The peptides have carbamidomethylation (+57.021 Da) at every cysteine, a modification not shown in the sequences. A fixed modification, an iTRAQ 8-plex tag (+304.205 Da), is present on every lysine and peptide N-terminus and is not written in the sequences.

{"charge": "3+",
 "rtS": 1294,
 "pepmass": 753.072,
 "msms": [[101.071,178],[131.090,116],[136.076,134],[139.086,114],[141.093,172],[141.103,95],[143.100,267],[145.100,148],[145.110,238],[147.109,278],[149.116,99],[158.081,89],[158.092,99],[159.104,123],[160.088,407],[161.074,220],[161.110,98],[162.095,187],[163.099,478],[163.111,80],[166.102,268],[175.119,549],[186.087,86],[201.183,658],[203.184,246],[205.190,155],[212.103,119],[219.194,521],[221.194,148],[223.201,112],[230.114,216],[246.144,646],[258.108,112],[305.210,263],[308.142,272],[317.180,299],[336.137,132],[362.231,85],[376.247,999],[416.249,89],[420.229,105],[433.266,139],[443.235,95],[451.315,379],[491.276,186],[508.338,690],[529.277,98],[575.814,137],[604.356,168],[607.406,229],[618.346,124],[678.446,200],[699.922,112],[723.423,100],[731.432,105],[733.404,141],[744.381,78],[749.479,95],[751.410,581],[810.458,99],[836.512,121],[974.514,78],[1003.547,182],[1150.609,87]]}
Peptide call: GELESTATQEASAAVGK (prob. 99%)
PTMs: only the fixed ones
Molecular formula: C81[13C]14H161N25[15N]2O35
Share of listed intensity explained: 20%
Backbone bonds with an ion: 10 of 16
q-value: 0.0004
Protein's organism: Microcystis aeruginosa
Order taken from the database: S5-A11
Assigned peaks:
451.315 y1
508.338 y2
607.406 y3
678.446 y4
749.479 y5
836.512 y6
362.231 b1
491.276 b2
604.356 b3
733.404 b4
974.514 b7-H2O
101.071 imm Q
305.210 intact tag

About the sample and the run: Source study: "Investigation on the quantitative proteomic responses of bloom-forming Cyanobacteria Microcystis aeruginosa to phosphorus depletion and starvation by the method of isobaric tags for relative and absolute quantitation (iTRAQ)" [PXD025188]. Source organism: Microcystis aeruginosa. Conditions of this sample: strain: FACHB-905; material: cells; medium: BG-11 with varied phosphorus; time: 7 days; mixed conditions: phosphorus 5.4 mg/L (2 replicates), 0.054 mg/L (3 replicates), 0 mg/L (3 replicates); fraction: SCX fraction 5. Proteolysis: trypsin. The instrument was Q Exactive HF, and the fragmentation method was HCD.